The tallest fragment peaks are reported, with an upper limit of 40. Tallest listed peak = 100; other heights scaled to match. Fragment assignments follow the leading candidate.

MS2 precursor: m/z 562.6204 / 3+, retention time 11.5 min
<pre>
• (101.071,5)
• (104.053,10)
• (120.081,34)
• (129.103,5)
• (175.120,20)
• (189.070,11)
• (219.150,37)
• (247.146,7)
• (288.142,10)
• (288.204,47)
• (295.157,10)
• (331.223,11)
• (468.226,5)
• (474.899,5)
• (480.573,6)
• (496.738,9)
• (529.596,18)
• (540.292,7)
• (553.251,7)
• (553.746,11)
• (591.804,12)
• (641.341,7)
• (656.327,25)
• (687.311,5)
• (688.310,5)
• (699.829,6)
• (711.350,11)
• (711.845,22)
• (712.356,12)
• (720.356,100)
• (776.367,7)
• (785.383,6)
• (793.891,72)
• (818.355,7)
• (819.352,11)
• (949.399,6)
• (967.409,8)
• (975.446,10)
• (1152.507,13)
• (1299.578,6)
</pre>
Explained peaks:
m/z 101.071: Q immonium
m/z 120.081: F immonium
m/z 175.120: y1
m/z 219.150: a2
m/z 247.146: b2
m/z 288.204: y2
m/z 480.573: y12^3
m/z 529.596: y13^3
m/z 540.292: y4
m/z 591.804: y10^2
m/z 641.341: y5
m/z 656.327: y11^2
m/z 699.829: b12^2
m/z 711.350: y12-H2O^2
m/z 711.845: y12-NH3^2
m/z 720.356: y12^2
m/z 785.383: y13-NH3^2
m/z 793.891: y13^2
Top candidate: VFQENREAATHDLR (99%)
Formula: C71H112N24O24; Matched intensity: 71%; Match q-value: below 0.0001; Protein: Type I secretion outer membrane protein, TolC family (DVU_1013, Q72DB6); Protein positions: 54-67; Organism: Nitratidesulfovibrio vulgaris; Order not shown by the fragments: N5-A9, H11-D12

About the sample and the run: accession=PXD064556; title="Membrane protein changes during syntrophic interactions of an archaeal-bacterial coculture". The study's record names Nitratidesulfovibrio vulgaris str. Hildenborough and Methanococcus maripaludis S2. Sample details: material: whole cells; medium: CCMA medium, anaerobic, 37 °C; time: stationary phase. The proteins were cleaved with trypsin. Acquisition details: instrument Orbitrap Exploris 480, fragmentation HCD.